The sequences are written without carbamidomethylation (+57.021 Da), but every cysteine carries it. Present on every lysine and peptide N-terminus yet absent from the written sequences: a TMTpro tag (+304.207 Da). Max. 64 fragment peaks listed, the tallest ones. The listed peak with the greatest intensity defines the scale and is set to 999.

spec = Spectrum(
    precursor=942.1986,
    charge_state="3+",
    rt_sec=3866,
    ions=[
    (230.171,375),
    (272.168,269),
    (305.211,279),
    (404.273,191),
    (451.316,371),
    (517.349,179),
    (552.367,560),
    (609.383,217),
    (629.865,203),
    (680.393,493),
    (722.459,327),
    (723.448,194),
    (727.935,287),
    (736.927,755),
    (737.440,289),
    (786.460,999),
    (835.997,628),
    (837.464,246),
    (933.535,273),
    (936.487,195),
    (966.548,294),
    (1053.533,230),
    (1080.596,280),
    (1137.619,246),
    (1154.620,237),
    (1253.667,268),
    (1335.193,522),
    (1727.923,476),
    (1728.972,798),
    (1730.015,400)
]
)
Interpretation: KSTGFETLVVTSEDGITK
Confidence in the match: 99%
Modifications: only the fixed ones
Chemical formula: C107[13C]21H213N23[15N]6O40
Theoretical neutral mass: 2823.6051 Da
Precursor mass error: -11.0 ppm
Explained intensity: 56%
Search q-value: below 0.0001
Protein's organism: Homo sapiens
Order not shown by the fragments: K1-E6, T11-S12, E13-D14
Ions assigned:
451.32	y1
552.37	y2
722.46	y4
966.55	y6
1154.62	y8
1253.67	y9
629.87	b6^2
680.39	b7^2
736.93	b8^2
786.46	b9^2
836.00	b10^2
1080.60	b15^2
404.27	b2-NH3^2
727.94	b8-H2O^2
305.21	tag ion

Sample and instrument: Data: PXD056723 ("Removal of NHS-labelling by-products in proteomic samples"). The study covers Homo sapiens and Bos taurus. Conditions of this sample: strain: Expi293; material: cell line tryptic peptides; treatment: Tris quench. For digestion, trypsin was used. Setup: Orbitrap Ascend, HCD.